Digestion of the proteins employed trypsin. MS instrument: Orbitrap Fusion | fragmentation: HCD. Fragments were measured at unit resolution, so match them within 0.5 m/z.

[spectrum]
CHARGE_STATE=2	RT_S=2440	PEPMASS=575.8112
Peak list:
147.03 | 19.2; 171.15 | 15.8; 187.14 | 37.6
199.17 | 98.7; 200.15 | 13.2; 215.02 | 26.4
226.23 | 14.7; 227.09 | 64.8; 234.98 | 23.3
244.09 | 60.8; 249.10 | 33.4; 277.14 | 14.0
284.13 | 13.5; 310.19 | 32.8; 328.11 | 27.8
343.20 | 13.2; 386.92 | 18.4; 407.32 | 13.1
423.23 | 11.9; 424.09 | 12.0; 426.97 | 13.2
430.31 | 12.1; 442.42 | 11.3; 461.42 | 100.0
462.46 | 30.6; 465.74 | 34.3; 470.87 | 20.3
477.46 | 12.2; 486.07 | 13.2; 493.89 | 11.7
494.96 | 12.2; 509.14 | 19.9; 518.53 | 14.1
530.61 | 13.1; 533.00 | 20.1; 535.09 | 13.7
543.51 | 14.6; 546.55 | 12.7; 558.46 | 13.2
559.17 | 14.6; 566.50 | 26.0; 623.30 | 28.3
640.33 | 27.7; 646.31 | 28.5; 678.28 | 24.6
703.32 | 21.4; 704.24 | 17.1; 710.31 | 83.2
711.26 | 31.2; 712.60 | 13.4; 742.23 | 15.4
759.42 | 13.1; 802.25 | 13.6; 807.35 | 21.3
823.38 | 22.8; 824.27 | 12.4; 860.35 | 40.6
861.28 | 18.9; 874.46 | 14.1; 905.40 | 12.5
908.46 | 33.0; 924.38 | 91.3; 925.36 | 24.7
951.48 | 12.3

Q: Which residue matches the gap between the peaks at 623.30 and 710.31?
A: The spacing comes out at 87.01. That corresponds to serine (S), residue mass 87.03.

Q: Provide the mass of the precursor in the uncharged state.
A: With 1.00728 as the proton mass, (m/z − 1.00728) × 2 = 1149.608 Da.

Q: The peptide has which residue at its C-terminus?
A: That is lysine (K).

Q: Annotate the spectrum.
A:
y1 +K	147.03
y7	623.30
y8 +S	710.31
y9 +I	823.38
y10 +T	924.38
b2 +II	227.09
b3 +T	328.11
y2-17	277.14
b3-18	310.19
b4-18	423.23
a2	199.17
y8 M+1	711.26
y9 M+1	824.27
y10 M+1	925.36

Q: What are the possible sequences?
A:
1. IITISGASGGM[Oxidation]K [99%]

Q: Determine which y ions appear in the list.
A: y1, y7, y8, y9 and y10.

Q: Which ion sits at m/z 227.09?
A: m/z 227.09 is due to b2, that is, the first 2 residues (II), charge 1+.

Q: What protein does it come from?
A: Pur operon repressor PurR (purR, D6GSN3), residues 59 to 70.

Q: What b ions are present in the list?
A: b2 and b3.